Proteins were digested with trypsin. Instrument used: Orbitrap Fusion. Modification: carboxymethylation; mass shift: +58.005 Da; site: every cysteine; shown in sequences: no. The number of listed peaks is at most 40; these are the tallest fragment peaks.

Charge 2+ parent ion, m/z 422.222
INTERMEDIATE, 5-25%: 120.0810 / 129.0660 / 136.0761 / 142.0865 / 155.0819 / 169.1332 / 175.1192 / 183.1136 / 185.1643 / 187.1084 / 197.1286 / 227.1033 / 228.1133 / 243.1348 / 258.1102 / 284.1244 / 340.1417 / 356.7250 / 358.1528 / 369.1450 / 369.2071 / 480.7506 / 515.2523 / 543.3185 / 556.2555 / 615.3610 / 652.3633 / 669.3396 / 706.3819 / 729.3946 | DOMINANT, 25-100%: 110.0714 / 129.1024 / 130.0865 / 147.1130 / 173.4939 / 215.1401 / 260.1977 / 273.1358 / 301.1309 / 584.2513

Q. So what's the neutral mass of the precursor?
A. Using (m/z − 1.00728) × 2, the mass is 842.429 Da.

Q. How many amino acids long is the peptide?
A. Peptide length = 7 residues.

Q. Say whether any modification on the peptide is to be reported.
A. No modifications to list.

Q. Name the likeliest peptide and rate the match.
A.
1) HYGPEIK 0.98

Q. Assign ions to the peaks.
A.
* 110.0714 = immonium H
* 129.1024 = y1-H2O
* 130.0865 = y1-NH3
* 136.0761 = immonium Y
* 147.1130 = y1
* 155.0819 = int(GP)
* 215.1401 = int(EI-CO)
* 227.1033 = int(PE)
* 243.1348 = int(EI)
* 260.1977 = y2
* 273.1358 = a2
* 284.1244 = int(GPE)
* 301.1309 = b2
* 340.1417 = b3-H2O
* 358.1528 = b3
* 543.3185 = y5
* 556.2555 = a5
* 584.2513 = b5
* 706.3819 = y6

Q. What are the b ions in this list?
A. b2, b3 and b5.